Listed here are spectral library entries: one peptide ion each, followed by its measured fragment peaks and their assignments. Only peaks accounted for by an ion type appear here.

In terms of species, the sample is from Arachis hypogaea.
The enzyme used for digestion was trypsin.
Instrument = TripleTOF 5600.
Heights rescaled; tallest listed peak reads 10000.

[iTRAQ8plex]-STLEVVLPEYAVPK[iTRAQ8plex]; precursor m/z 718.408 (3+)
<pre>
136.078[5430] imm Y
392.240[1460] b1
451.315[8525] y1
461.199[2468] internal PEYA
548.368[10000] y2
735.419[7217] b4
834.471[8906] b5
933.545[2791] b6
1046.639[2952] b7
</pre>
Assignment confidence: 99%

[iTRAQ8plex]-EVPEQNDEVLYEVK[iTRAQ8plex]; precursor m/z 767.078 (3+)
<pre>
136.076[2869] imm Y
434.259[9790] b1
451.311[8599] y1
505.331[2031] a2
533.326[10000] b2
550.379[3306] y2
661.416[1288] y3-H2O
679.433[952] y3
713.272[1047] internal PEQNDE
759.419[2103] b4
842.507[3511] y4
887.489[1632] b5
1245.605[2294] b8
1344.649[873] b9
</pre>
Assignment confidence: 99%